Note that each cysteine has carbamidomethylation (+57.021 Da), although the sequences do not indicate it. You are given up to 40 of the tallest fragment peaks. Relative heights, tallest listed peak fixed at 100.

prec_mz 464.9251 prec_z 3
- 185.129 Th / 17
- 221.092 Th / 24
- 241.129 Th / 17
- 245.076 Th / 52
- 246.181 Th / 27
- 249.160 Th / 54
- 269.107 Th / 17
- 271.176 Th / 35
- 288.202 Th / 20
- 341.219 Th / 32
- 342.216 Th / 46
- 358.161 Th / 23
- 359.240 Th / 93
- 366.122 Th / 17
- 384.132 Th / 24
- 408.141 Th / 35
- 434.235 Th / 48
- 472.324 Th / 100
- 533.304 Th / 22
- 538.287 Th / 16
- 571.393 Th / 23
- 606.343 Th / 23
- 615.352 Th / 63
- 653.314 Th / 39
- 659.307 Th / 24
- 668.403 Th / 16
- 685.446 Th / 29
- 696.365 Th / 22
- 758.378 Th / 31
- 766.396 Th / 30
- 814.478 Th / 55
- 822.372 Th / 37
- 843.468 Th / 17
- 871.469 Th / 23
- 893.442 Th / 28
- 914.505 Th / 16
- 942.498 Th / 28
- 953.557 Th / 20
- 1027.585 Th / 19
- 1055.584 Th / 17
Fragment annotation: 288.202 -> y2+ +LR, 359.240 -> y3+ +A, 472.324 -> y4+ +I, 571.393 -> y5+ +V, 814.478 -> y7+ +EN, 615.352 -> y11++, 221.092 -> b2+ +YG, 822.372 -> b7+, 271.176 -> y2-NH3+, 342.216 -> y3-NH3+, 668.403 -> y6-NH3+, 953.557 -> y8-NH3+, 606.343 -> y11-H2O++, 185.129 -> internal IA
Possible identities: {"YGTTRENVIALR": "70%", "YGTTRENVLALR": "25%"}

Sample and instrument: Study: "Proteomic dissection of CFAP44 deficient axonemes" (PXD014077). The sample material stems from Leishmania mexicana MHOM/GT/2001/U1103. Conditions of this sample: strain: MHOM/GT/2001/U1103 Cas9 T7; material: flagellar skeletons (axonemes) of promastigotes; genotype: parental (Cas9 T7); extract: detergent- and salt-insoluble flagellar skeleton fraction. Digestion: trypsin. The spectra come from Q Exactive, and fragmentation was by HCD.